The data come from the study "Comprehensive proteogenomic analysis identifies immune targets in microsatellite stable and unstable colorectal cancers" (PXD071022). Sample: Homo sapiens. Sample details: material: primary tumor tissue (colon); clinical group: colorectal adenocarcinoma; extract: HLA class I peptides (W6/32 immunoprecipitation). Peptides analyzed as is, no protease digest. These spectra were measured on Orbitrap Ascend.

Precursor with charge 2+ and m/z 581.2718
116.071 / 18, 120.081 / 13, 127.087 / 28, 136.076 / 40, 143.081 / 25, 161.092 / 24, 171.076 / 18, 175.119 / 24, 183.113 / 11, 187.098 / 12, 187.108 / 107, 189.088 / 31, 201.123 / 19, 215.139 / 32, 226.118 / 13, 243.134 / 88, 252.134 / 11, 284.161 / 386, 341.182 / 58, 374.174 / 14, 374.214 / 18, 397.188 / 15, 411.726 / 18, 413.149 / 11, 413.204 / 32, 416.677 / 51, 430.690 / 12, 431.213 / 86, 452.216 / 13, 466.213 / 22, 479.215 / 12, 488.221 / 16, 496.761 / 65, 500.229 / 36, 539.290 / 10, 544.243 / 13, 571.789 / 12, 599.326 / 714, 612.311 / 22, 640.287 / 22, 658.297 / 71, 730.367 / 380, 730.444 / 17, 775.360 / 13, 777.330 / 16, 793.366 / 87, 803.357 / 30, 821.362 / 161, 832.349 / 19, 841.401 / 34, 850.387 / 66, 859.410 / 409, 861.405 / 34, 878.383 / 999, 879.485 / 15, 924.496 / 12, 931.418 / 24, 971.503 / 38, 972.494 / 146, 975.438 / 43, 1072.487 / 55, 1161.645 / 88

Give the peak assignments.
187.108 [y2], 284.161 [y3], 341.182 [y4], 500.229 [b4], 658.297 [b6], 821.362 [b7], 878.383 [b8], 975.438 [b9], 488.221 [b9 2+], 1072.487 [b10], 640.287 [b6-H2O], 803.357 [b7-H2O], 430.690 [b8-H2O 2+], 479.215 [b9-H2O 2+], 793.366 [a7], 850.387 [a8], 252.134 [GPP internal], 136.076 [imm. Y]

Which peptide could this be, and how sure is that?
* RPMDGTYGPPA, secure, 99%
Probably co-isolated: STIEMPQQAR, 2+, precursor 580.79. Ions: 175.119 [y1], 189.088 [b2], 374.214 [y3], 431.213 [b4], 599.326 [y5], 730.367 [y6], 859.410 [y7], 972.494 [y8]